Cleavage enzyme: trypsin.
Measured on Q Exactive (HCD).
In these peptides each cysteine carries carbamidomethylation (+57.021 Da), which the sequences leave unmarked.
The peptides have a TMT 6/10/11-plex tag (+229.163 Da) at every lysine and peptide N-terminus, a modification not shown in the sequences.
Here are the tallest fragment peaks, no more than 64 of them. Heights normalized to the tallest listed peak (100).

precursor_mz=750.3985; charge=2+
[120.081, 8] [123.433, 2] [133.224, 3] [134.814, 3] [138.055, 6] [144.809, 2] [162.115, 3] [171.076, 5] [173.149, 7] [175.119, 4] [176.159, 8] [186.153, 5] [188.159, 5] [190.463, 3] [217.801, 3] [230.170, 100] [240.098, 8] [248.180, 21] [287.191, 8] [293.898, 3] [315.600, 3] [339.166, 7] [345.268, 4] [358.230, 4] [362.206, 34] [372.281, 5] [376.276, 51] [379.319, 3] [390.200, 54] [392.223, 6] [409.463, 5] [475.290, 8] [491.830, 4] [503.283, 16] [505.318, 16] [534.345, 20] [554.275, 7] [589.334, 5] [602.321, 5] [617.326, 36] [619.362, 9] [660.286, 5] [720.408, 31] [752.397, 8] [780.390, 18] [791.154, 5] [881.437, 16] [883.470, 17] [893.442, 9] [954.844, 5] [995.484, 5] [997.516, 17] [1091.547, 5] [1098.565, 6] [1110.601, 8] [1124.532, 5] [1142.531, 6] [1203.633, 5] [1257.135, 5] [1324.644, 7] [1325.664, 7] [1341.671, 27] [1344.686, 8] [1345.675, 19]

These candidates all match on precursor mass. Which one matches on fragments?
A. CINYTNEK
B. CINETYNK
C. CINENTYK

Final answer: A, CINYTNEK. Ion matches (b and y): 14 for A, 8 for B and 8 for C.

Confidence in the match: near certain
Marked peaks:
| m/z | ion |
|---|---|
| 376.276 | y1 |
| 505.318 | y2 |
| 619.362 | y3 |
| 720.408 | y4 |
| 883.470 | y5 |
| 997.516 | y6 |
| 1110.601 | y7 |
| 390.200 | b1 |
| 503.283 | b2 |
| 617.326 | b3 |
| 780.390 | b4 |
| 881.437 | b5 |
| 995.484 | b6 |
| 1124.532 | b7 |
| 362.206 | a1 |
| 475.290 | a2 |
| 589.334 | a3 |
| 752.397 | a4 |
| 230.170 | whole tag |